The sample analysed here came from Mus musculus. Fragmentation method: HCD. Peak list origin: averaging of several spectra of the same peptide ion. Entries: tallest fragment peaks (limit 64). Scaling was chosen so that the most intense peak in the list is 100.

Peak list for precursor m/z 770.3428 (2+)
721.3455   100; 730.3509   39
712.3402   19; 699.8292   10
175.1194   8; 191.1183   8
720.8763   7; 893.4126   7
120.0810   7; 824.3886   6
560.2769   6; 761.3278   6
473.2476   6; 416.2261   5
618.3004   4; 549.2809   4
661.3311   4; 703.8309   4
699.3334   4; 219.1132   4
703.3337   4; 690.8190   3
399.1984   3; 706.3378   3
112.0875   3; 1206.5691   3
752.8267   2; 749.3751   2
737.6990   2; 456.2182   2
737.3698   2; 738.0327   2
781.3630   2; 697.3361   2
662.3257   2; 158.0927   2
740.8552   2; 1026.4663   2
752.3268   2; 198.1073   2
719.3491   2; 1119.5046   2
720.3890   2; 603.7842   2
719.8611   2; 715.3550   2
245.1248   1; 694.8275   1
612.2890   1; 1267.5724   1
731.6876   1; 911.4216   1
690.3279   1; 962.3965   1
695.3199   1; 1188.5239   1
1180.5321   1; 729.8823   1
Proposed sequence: [iTRAQ4plex]-WNAIS[Phospho]TYSSMR (prob. 30%); [iTRAQ4plex]-WNAISTYS[Phospho]SMR (prob. 10%); [iTRAQ4plex]-WNAISTYSS[Phospho]MR (prob. 10%); [iTRAQ4plex]-WNAIST[Phospho]YSSMR (prob. 5%)
Peak assignments for the first candidate: 112.09 [immonium R-NH3]; 158.09 [y1-NH3]; 175.12 [y1]; 721.35 [precursor-H3PO4++]; 761.33 [precursor-H2O++]; 1267.57 [b10-H3PO4]